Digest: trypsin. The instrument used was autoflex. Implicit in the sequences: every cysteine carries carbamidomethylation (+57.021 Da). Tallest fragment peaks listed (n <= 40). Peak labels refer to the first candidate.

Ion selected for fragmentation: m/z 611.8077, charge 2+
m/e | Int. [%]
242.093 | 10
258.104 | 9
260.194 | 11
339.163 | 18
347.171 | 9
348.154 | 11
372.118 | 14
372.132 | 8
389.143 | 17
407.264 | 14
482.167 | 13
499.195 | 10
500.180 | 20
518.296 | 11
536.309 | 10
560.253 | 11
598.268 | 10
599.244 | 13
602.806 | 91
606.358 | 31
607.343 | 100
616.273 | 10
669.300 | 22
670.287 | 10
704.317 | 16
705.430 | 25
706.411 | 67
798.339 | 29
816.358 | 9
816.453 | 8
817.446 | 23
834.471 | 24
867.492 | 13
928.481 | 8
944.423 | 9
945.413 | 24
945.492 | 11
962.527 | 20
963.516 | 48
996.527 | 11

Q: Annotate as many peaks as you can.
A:
y2+: 260.194
y3+: 407.264
y4+: 536.309
y5+: 607.343
y6+: 706.411
y7+: 834.471
y8+: 963.516
b3+: 389.143
b5+: 616.273
b7+: 816.358
y4-H2O+: 518.296
y7-NH3+: 817.446
y8-H2O+: 945.492
b2-H2O+: 242.093
b3-NH3+: 372.118
b4-H2O+: 499.195
b4-NH3+: 500.180
b5-H2O+: 598.268
b5-NH3+: 599.244
b6-H2O+: 669.300
b6-NH3+: 670.287
b7-H2O+: 798.339
b8-H2O+: 945.413
precursor-H2O++: 602.806
int. AQ(+0.98)F: 348.154

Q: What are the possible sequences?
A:
1. QMEQVAQ(+0.98)FLK - 0.99

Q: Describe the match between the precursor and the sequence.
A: The computed m/z is 611.8105; the error is therefore -4.5 ppm.

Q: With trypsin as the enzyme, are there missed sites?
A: Missed cleavages: none.

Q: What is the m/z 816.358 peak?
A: It is b7+ at m/z 816.358: the first 7 residues (QMEQVAQ), charge 1+.

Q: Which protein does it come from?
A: Transgelin (TAGLN, Q01995), residues 90 to 99.